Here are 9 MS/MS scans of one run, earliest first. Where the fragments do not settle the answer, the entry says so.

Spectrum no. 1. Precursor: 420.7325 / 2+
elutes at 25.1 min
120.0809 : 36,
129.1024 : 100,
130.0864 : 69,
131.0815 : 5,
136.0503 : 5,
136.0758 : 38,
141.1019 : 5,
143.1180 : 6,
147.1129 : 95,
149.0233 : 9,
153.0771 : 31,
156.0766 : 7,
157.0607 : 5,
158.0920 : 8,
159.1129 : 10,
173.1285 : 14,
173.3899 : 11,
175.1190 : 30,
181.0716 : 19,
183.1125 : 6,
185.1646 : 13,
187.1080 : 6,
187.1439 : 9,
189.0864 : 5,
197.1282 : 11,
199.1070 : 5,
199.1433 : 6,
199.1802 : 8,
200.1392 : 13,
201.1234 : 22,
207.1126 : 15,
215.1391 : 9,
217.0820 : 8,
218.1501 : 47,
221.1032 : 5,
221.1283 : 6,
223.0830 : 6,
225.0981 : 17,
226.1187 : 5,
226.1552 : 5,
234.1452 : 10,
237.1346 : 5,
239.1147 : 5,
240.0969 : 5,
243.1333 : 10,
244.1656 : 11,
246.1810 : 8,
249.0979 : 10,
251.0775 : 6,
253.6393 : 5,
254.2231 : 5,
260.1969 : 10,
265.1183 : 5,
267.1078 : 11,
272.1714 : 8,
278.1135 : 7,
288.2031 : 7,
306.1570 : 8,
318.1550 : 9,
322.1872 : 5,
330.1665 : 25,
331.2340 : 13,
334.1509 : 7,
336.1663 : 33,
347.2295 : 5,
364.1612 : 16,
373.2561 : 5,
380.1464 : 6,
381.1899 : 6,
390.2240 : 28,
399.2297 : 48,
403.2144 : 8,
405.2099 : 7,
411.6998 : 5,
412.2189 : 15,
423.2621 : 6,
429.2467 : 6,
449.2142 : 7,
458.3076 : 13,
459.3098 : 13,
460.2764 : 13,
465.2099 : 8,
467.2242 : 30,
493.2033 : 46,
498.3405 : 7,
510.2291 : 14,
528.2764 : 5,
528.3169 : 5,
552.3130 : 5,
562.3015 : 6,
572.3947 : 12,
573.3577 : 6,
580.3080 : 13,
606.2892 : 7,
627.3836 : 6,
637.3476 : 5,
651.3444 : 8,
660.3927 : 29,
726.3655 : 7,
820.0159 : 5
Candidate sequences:
#1 [+43.0058]-HSIEIAK (good)
Peaks accounted for: y1-H2O at 129.1024, y1-NH3 at 130.0864, y1 at 147.1129, a1 at 153.0771, b1 at 181.0716, y2-H2O at 200.1392, y2-NH3 at 201.1234, y2 at 218.1501, y6-NH3²⁺ at 322.1872, internal SIE at 330.1665, y3 at 331.2340, b3 at 381.1899, parent-NH3²⁺ at 412.2189, y4 at 460.2764, b4 at 510.2291, y5 at 573.3577, y6 at 660.3927

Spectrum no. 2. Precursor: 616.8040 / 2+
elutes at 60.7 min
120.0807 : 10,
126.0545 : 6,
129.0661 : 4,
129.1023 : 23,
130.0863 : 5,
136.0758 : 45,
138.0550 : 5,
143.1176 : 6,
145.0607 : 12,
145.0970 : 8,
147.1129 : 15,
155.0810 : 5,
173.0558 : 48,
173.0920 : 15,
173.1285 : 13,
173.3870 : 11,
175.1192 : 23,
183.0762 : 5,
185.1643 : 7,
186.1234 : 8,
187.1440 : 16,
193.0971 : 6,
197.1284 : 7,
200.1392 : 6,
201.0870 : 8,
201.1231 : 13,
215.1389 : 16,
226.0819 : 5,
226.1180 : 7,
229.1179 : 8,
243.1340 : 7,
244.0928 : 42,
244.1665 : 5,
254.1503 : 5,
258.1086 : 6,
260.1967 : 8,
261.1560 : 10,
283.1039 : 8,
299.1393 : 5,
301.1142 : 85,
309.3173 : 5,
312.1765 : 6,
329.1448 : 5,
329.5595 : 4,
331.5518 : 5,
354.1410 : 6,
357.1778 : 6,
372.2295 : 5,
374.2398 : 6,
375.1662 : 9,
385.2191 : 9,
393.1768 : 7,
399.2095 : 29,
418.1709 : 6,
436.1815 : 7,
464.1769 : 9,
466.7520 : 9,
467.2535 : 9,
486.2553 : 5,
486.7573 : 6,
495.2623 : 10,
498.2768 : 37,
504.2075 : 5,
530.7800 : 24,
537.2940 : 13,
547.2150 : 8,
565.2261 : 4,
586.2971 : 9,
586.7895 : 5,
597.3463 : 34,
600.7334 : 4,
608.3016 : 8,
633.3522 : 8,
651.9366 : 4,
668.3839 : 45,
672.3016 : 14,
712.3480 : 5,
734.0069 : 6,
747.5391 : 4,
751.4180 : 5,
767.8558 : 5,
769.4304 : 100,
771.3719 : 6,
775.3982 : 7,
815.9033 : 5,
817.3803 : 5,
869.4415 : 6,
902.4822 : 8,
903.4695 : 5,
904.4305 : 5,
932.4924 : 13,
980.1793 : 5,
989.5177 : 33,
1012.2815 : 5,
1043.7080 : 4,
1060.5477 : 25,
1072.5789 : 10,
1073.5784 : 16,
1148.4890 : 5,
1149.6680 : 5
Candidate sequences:
#1 [+43.0058]-EAGYTAVVSHR (good)
Peaks accounted for: internal AG at 129.0661, Imm-Y at 136.0758, a1 at 145.0607, internal TA-CO at 145.0970, internal TA-H2O at 155.0810, b1 at 173.0558, internal TA at 173.0920, y1 at 175.1192, b2-H2O at 226.0819, b2 at 244.0928, b3-H2O at 283.1039, b3 at 301.1142, y2 at 312.1765, y7²⁺ at 385.2191, internal AGYT at 393.1768, y3 at 399.2095, a4 at 436.1815, b4 at 464.1769, y8²⁺ at 466.7520, y8²⁺ isotope at 467.2535, y9-H2O²⁺ at 486.2553, y9-H2O²⁺ isotope at 486.7573, y9²⁺ at 495.2623, y4 at 498.2768, y10²⁺ at 530.7800, b5-H2O at 547.2150, b5 at 565.2261, y5 at 597.3463, y6 at 668.3839, y7-H2O at 751.4180, y7 at 769.4304, y8 at 932.4924, y9 at 989.5177, y10 at 1060.5477

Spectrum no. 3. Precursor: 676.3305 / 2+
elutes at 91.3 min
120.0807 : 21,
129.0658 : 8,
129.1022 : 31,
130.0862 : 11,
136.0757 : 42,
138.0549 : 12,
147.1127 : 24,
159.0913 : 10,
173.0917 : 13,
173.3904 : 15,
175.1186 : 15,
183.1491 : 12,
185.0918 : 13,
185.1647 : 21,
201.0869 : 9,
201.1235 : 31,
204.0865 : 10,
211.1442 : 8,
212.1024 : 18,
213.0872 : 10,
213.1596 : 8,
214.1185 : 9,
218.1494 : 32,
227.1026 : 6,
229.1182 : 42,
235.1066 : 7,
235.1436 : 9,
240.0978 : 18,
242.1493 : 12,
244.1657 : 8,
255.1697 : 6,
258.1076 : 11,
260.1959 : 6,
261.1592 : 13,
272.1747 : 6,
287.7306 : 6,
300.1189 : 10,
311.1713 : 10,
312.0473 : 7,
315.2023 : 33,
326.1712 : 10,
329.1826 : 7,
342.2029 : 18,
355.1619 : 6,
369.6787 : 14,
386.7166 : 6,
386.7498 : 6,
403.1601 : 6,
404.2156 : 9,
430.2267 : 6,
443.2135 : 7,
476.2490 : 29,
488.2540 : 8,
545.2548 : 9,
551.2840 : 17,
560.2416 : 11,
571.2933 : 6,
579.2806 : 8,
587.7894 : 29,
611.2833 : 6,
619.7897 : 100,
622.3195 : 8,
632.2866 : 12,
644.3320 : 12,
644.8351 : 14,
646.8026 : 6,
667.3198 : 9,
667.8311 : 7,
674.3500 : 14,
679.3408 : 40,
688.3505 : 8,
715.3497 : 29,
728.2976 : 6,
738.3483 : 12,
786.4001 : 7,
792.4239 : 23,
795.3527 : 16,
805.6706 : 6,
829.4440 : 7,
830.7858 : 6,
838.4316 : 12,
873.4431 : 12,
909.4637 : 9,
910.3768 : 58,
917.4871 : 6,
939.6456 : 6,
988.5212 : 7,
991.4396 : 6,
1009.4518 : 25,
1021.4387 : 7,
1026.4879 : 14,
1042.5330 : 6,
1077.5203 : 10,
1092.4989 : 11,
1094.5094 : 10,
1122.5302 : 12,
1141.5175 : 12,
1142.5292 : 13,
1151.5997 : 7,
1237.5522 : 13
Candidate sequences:
#1 IDIVDYSDDPAK at M+1 (good)
Peaks accounted for: y1-H2O at 129.1022, y1-NH3 at 130.0862, Imm-Y at 136.0757, y1 at 147.1127, a2 at 201.1235, y2 at 218.1494, b2 at 229.1182, y3 at 315.2023, b3 at 342.2029, y4 at 430.2267, internal DIVD at 443.2135, y5 at 545.2548, y6 at 632.2866, y7 at 795.3527, y8 at 910.3768, y9-H2O at 991.4396, y9 at 1009.4518, y10 at 1122.5302, y11 at 1237.5522

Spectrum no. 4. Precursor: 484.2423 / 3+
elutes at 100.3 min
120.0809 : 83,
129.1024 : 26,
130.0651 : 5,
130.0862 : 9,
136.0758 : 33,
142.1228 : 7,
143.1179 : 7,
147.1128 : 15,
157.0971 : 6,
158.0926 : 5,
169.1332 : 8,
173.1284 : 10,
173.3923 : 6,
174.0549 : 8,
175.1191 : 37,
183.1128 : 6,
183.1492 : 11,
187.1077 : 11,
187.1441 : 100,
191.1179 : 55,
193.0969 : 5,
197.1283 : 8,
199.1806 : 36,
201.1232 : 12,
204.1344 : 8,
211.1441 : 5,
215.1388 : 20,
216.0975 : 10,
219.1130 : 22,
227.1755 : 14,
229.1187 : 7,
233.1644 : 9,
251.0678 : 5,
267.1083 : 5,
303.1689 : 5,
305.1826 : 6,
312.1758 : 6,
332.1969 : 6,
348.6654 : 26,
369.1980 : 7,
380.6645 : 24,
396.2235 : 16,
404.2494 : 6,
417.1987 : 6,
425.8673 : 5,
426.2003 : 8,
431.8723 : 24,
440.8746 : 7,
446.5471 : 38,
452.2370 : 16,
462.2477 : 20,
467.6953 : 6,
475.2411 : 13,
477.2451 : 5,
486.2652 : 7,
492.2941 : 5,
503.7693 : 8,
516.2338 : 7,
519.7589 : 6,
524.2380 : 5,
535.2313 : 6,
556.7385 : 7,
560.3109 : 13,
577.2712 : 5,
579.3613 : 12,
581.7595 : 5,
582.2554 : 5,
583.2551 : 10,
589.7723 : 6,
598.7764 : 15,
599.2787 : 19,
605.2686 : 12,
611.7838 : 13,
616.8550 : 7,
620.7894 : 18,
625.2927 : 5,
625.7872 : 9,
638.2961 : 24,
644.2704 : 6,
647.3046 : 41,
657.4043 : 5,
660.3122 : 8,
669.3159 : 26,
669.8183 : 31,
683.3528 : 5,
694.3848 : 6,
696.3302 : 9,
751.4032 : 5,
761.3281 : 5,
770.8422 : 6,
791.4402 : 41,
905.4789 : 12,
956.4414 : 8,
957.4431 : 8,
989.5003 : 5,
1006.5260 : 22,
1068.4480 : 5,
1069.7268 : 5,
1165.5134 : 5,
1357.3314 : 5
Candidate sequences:
#1 LPSDATPVLDVTGK plus a calcium ion in place of two protons (+37.947 Da), site not determined (tentative)
Peaks accounted for: y1-H2O at 129.1024, y1-NH3 at 130.0862, y1 at 147.1128, a2 at 183.1492, y2-NH3 at 187.1077, y2 at 204.1344, b2 at 211.1441, y3 at 305.1826, y4 at 404.2494, y13³⁺ at 446.5471, y9-H2O²⁺ at 475.2411, y10²⁺ at 519.7589, y11²⁺ at 577.2712, y12-H2O²⁺ at 611.7838, y12²⁺ at 620.7894, y13-H2O²⁺ at 660.3122, y13²⁺ at 669.3159, y13²⁺ isotope at 669.8183

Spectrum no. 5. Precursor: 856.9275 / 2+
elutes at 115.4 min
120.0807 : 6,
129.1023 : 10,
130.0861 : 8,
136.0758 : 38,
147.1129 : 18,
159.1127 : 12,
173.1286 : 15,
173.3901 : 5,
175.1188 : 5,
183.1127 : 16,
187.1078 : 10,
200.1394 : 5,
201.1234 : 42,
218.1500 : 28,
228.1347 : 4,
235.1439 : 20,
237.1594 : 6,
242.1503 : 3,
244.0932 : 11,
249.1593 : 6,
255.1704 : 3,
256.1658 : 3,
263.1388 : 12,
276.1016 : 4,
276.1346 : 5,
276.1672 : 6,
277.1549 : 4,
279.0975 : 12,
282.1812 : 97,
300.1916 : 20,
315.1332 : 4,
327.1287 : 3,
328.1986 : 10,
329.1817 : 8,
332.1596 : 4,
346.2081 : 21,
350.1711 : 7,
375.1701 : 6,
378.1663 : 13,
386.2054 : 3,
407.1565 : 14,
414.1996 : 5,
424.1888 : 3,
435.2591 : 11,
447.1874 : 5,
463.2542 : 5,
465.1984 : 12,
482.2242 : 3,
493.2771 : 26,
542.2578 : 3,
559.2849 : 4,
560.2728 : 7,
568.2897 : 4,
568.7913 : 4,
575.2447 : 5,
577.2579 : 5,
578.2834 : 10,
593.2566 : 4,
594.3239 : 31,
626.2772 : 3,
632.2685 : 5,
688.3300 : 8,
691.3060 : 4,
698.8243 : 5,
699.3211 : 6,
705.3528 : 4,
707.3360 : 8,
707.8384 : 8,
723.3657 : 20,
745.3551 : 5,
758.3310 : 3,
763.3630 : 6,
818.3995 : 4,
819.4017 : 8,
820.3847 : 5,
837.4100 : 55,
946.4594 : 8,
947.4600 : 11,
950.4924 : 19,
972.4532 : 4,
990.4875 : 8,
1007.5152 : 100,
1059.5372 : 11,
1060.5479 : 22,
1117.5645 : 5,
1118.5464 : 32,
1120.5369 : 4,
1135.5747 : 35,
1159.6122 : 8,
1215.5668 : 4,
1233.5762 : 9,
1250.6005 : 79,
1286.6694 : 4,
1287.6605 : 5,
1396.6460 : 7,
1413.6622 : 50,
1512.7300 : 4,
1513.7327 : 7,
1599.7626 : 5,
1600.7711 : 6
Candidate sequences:
#1 VTVYLGANMGDNPSFK (speculative)
#2 YLM[+15.9949]Q[+0.9840]VLQENLGETR at M+2 (speculative)
Peaks accounted for, assuming the first: Imm-F at 120.0807, y1-H2O at 129.1023, y1-NH3 at 130.0861, Imm-Y at 136.0758, y1 at 147.1129, a2 at 173.1286, b2-H2O at 183.1127, b2 at 201.1234, internal LGA at 242.1503, y2-NH3 at 277.1549, b3-H2O at 282.1812, b3 at 300.1916, internal DNP at 327.1287, internal PSF at 332.1596, a4 at 435.2591, b4 at 463.2542, y6 at 707.3360, y13 at 1413.6622, y14 at 1512.7300

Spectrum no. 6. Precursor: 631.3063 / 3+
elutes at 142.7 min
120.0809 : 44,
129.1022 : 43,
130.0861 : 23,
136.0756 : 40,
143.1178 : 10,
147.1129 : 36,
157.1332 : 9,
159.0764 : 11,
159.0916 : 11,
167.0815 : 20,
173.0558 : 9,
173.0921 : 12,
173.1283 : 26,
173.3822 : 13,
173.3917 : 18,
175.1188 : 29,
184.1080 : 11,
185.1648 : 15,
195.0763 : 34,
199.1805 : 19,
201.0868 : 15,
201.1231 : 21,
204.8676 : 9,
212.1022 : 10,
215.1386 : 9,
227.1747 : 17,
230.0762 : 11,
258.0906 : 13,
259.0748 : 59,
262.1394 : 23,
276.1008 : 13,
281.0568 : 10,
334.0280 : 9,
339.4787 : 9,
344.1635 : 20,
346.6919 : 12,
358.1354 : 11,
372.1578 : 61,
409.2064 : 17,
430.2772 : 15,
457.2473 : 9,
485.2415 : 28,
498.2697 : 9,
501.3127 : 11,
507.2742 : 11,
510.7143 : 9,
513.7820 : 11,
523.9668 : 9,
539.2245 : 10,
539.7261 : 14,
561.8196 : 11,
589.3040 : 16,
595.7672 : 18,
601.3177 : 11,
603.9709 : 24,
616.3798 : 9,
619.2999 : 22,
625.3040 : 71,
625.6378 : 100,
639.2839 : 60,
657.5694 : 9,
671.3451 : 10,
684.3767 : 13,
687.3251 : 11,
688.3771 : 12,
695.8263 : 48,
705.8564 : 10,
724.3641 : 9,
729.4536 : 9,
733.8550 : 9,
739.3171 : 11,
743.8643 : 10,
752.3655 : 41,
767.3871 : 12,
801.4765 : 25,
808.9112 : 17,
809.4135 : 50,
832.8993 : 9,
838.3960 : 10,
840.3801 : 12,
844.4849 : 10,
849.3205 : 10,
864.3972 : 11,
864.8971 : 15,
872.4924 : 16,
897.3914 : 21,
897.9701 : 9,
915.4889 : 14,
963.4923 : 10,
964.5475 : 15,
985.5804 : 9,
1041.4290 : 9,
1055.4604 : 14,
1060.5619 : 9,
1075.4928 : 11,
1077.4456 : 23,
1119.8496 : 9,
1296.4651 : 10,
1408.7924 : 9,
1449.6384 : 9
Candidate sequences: none found

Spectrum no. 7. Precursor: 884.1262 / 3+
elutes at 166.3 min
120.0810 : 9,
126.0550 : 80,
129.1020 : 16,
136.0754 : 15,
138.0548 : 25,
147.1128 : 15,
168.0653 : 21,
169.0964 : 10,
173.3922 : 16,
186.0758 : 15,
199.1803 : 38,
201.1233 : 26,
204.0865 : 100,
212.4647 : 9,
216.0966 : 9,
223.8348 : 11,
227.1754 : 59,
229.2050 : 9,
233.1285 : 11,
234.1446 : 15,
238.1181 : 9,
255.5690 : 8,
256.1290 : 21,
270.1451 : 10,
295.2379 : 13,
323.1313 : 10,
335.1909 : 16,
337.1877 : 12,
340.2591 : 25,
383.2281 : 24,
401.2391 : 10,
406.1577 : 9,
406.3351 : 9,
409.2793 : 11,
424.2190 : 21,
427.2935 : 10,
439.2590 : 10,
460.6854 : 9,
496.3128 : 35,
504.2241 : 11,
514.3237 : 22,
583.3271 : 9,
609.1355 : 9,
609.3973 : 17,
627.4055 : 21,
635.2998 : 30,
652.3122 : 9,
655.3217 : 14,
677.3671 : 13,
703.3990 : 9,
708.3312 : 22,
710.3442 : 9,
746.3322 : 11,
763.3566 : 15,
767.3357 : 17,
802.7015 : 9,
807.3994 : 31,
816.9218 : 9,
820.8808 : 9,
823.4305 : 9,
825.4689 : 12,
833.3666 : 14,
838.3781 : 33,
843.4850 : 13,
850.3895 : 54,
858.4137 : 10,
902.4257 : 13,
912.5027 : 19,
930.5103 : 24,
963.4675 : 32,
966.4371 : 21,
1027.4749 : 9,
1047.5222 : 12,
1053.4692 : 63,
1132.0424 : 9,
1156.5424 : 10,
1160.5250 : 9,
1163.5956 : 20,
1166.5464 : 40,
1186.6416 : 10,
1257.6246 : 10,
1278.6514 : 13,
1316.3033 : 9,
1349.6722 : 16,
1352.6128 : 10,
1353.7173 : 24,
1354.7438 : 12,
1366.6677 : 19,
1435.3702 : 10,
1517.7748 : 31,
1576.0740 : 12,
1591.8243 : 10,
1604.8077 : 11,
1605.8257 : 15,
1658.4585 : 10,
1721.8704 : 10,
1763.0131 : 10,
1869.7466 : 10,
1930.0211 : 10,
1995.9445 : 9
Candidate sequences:
#1 LLISSLSESPASVSILSQADN[+203.0794]TSK (good)
Peaks accounted for: y1-H2O at 129.1020, y1 at 147.1128, a2 at 199.1803, b2 at 227.1754, y2 at 234.1446, internal SPA-H2O at 238.1181, internal SPA at 256.1290, y3 at 335.1909, b3 at 340.2591, internal LISS at 401.2391, b4-H2O at 409.2793, b4 at 427.2935, b5-H2O at 496.3128, b5 at 514.3237, b6-H2O at 609.3973, b6 at 627.4055, y4 at 652.3122, y5 at 767.3357, b8-H2O at 825.4689, y6 at 838.3781, b8 at 843.4850, b9-H2O at 912.5027, b9 at 930.5103, y7 at 966.4371, y8 at 1053.4692, y9 at 1166.5464, b14-H2O at 1353.7173, y11 at 1366.6677

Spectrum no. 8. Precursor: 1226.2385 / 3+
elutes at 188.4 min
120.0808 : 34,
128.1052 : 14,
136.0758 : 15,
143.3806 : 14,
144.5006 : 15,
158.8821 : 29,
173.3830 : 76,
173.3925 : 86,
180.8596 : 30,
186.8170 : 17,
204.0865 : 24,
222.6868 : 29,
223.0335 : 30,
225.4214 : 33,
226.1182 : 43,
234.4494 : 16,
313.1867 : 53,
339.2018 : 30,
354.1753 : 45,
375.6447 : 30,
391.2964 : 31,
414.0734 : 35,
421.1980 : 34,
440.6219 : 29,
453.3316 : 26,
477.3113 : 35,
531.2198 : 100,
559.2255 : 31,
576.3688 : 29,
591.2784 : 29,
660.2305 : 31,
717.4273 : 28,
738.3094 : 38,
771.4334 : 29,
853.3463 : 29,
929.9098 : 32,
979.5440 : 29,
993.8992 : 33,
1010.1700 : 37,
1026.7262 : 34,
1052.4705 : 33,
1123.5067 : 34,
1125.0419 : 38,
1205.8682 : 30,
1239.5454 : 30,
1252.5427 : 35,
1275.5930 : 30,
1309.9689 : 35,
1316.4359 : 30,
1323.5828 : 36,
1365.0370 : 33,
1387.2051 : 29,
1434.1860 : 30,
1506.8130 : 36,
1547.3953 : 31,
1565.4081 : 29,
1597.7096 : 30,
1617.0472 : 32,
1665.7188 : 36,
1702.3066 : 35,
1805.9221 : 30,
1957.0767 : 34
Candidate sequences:
#1 VVNVEDLGSDGYIYGNIITDGSAAEASQVM[+15.9949]SDQNK at M+1 (tentative)
Peaks accounted for: Imm-Y at 136.0758, b3 at 313.1867, y5 at 591.2784, y6 at 738.3094, y9 at 1052.4705, y10 at 1123.5067, y11 at 1252.5427, y12 at 1323.5828

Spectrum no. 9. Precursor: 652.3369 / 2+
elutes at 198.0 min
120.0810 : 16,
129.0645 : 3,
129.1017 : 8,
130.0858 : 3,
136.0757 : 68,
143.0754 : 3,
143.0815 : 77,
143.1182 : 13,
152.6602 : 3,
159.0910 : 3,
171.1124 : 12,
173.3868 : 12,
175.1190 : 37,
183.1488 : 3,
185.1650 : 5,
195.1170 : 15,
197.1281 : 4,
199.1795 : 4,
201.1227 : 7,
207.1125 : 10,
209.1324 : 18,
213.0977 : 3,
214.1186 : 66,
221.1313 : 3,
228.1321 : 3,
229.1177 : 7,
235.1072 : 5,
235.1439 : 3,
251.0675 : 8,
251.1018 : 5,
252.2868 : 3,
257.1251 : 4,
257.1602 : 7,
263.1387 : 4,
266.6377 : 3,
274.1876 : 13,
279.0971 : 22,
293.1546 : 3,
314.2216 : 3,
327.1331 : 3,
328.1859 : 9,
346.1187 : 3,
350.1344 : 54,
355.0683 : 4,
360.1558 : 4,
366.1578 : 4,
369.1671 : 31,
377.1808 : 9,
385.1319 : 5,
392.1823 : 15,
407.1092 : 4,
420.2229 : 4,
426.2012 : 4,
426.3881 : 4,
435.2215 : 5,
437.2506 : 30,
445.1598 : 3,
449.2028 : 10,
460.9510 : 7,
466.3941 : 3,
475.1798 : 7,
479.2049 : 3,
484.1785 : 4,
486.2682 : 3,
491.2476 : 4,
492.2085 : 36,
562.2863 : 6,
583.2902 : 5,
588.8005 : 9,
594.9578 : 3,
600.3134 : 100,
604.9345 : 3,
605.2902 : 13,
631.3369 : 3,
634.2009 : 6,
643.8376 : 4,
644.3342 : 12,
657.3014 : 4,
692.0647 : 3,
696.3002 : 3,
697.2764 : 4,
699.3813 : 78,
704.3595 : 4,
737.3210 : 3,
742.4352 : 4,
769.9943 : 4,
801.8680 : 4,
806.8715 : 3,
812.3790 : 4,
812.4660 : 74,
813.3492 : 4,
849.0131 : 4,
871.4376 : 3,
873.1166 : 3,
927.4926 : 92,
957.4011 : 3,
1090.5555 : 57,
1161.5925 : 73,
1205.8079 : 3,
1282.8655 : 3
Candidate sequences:
#1 [+43.0058]-VAYDLVYYVR (good)
Peaks accounted for: Imm-Y at 136.0757, b1 at 143.0815, y1 at 175.1190, internal DL-CO at 201.1227, internal AY-CO at 207.1125, b2 at 214.1186, internal DL at 229.1177, internal AY at 235.1072, internal VY-CO at 235.1439, internal YD-CO at 251.1018, y2-NH3 at 257.1602, internal VY at 263.1387, y2 at 274.1876, internal YD at 279.0971, internal YY at 327.1331, internal DLV at 328.1859, internal AYD at 350.1344, b3 at 377.1808, internal YDL at 392.1823, y3-NH3 at 420.2229, internal VYY at 426.2012, y3 at 437.2506, internal YDLV at 491.2476, b4 at 492.2085, y4-NH3 at 583.2902, y4 at 600.3134, b5 at 605.2902, y5 at 699.3813, b6 at 704.3595, y6 at 812.4660, y7 at 927.4926, y8 at 1090.5555, y9 at 1161.5925

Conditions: Label-free metaproteomics of stool microbes from healthy volunteers and ulcerative colitis patients, run in parallel with 16S rRNA sequencing, to find proteins differing between the groups. A subset of samples was also enriched with a biotinylated fluorophosphonate probe to profile active serine hydrolases. Conditions of this sample: organism: human gut microbiota; material: fecal microbes (stool). enzyme=trypsin. Mass spectrometer Orbitrap Fusion, fragmentation HCD.